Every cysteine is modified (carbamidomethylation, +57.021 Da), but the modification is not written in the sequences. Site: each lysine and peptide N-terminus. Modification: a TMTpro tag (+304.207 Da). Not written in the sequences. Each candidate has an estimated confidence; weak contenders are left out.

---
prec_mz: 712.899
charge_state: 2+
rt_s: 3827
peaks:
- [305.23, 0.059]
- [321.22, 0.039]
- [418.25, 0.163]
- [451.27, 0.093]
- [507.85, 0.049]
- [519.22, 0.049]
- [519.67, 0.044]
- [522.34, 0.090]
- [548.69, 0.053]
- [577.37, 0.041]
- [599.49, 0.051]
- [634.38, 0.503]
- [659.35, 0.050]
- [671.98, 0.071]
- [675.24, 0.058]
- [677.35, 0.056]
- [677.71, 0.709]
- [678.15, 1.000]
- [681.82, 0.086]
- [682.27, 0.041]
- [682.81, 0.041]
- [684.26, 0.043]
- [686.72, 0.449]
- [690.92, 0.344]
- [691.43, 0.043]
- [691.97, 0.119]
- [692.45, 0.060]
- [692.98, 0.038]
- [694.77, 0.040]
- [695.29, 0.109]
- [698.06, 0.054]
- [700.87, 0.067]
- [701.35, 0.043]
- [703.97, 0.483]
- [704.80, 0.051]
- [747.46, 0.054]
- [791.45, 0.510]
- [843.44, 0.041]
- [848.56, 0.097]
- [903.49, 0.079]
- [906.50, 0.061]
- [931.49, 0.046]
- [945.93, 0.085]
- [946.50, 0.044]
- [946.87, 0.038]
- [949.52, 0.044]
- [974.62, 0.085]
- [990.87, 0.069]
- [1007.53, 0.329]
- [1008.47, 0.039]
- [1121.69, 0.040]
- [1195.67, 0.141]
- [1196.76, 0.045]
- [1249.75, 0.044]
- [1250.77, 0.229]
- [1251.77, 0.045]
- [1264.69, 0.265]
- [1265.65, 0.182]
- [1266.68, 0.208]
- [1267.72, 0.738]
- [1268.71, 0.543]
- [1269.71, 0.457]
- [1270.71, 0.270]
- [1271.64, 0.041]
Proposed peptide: LTDLTTTAER (near certain)
Modifications: only the fixed ones | Calculated mass: 1423.7843 Da | Matched intensity: 26% | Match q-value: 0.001 | Observed mass: 1423.783 Da | Order not shown by the fragments: T7-A8
Peak labels: 418.25: b1; 577.37: y5; 634.38: b3; 703.97: precursor-H2O++; 747.46: b4; 791.45: y7; 848.56: b5; 906.50: y8; 931.49: b6-H2O; 949.52: b6; 1007.53: y9; 1008.47: y9 isotope; 1121.69: b8; 1250.77: b9; 1251.77: b9 isotope

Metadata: The sample analysed here came from Streptomyces formicae. Sample details: material: whole-cell biomass; medium: SFM agar; time: 5 days growth. Enzyme used for proteolysis: trypsin. MS2 spectra: CID, acquired on Orbitrap Eclipse. Fragments were measured at unit resolution, so match them within 0.5 m/z.